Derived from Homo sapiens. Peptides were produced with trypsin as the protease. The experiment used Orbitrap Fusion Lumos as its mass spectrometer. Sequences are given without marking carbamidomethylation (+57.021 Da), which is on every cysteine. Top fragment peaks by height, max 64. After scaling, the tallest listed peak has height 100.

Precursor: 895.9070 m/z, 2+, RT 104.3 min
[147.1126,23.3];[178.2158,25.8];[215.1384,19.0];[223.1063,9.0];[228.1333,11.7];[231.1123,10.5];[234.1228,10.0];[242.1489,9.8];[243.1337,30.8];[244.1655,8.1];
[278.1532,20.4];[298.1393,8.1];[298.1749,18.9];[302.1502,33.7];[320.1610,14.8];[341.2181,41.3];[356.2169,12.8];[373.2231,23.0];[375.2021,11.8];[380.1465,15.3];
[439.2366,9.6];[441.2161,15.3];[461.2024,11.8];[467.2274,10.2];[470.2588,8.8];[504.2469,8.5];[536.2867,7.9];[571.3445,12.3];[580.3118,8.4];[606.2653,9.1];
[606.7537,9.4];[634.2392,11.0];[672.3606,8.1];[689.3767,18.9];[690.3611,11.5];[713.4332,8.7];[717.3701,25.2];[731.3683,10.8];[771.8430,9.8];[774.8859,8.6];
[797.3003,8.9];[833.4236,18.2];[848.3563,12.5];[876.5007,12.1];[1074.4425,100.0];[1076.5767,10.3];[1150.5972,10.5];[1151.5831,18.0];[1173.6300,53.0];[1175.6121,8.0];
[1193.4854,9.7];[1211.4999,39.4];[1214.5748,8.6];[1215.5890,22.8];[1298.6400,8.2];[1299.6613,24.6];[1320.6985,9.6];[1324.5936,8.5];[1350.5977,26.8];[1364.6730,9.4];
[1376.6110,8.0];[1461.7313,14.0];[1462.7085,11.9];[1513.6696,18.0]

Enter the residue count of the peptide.
Number of residues: 14.

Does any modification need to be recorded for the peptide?
No, there is none to report.

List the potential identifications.
FTAFLHPEEYDYMK
Reliability: near certain, 99%
Lower-ranked matches: n/a

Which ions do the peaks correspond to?
147.1126  y_1
278.1532  y_2
441.2161  y_3
848.3563  y_6
1074.4425  y_8
1211.4999  y_9
1324.5936  y_10
771.8430  y_12 2+
320.1610  b_3
467.2274  b_4
580.3118  b_5
717.3701  b_6
1350.5977  b_11
1513.6696  b_12
1193.4854  y_9-H2O
231.1123  b_2-H2O
302.1502  b_3-H2O
439.2366  a_4
689.3767  a_6
634.2392  internal PEEYD
797.3003  internal PEEYDY

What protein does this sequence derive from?
Calumenin (CALU, O43852), residues 176 to 189.

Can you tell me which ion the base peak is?
The signal at m/z 1074.4425 corresponds to y_8, namely the last 8 residues (PEEYDYMK), charge 1+.

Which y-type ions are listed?
y1, y2, y3, y6, y8, y9, y10 and y12.